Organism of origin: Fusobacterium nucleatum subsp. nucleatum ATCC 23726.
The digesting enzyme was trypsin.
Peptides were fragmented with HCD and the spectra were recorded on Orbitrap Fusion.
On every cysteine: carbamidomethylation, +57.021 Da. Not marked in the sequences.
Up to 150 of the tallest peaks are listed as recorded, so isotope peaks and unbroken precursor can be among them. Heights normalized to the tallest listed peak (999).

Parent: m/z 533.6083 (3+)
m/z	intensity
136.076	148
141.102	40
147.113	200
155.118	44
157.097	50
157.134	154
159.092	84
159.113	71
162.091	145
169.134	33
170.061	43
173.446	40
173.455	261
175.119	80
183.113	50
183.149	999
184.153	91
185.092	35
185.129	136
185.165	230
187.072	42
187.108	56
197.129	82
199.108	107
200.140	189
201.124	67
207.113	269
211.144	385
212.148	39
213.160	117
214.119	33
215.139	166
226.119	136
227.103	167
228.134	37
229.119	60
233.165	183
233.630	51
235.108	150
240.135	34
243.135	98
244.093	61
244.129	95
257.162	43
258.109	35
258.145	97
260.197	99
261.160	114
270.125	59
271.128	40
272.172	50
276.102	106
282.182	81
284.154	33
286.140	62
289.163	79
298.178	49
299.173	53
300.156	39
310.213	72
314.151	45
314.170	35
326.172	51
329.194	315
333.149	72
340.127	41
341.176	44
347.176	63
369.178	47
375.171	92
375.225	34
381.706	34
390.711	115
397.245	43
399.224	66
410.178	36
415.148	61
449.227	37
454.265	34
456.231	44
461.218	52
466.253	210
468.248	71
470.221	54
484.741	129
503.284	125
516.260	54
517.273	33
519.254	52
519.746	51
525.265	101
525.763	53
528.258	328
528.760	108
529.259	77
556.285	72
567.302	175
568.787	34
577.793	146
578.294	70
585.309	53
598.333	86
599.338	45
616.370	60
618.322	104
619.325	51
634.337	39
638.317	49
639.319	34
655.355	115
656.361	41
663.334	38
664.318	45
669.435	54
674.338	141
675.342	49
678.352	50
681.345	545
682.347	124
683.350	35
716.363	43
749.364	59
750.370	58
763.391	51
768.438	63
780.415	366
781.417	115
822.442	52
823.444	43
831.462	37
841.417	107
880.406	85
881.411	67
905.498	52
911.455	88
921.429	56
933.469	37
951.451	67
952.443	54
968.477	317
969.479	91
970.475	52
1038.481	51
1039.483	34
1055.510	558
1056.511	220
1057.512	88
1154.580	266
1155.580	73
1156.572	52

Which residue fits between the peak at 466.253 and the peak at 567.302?
Subtraction gives 101.049, which matches the residue mass of threonine (T) (101.048).

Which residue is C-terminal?
That is arginine (R).

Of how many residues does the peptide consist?
15 amino acid residues.

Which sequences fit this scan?
- FSPIVSGMVNTHGPR, probability 0.99

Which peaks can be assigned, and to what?
1055.51 → y10
681.35 → y6
780.42 → y7
528.26 → y10++
968.48 → y9
329.19 → y3
207.11 → a2
1154.58 → y11
1056.51 → y10 isotope
466.25 → y4
567.30 → y5
235.11 → b2
577.79 → y11++
226.12 → internal VSG-H2O
484.74 → y9++
682.35 → y6 isotope
781.42 → y7 isotope
390.71 → y7++
528.76 → y10++ isotope
276.10 → internal SGM
244.13 → internal VSG
375.17 → internal VSGM
969.48 → y9 isotope
1057.51 → y10 2nd isotope
911.46 → y8
175.12 → y1
529.26 → y10++ 2nd isotope
1155.58 → y11 isotope
310.21 → internal PIV
578.29 → y11++ isotope
951.45 → y9-NH3
585.31 → internal PIVSGM
519.25 → y10-H2O++
970.48 → y9 2nd isotope
519.75 → y10-NH3++
1038.48 → y10-NH3
233.63 → y4++
763.39 → y7-NH3
272.17 → y2
298.18 → internal SPI
314.15 → b3-H2O
341.18 → y6++
456.23 → y8++
397.25 → internal SPIV
634.34 → y12++
663.33 → y6-H2O
449.23 → y4-NH3
410.18 → internal NTHG
683.35 → y6 2nd isotope
454.27 → internal PIVSG
568.79 → y11-H2O++
1039.48 → y10-NH3 isotope
381.71 → y7-H2O++
284.15 → y5++

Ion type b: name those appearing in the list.
b2.

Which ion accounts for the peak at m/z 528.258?
The ion observed at m/z 528.258 is y10++. It represents the last 10 residues (SGMVNTHGPR), charge 2+.

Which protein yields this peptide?
tRNA uridine 5-carboxymethylaminomethyl modification enzyme MnmG 1 (mnmG1, Q8RHA1), residues 268 to 282.

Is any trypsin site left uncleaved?
No.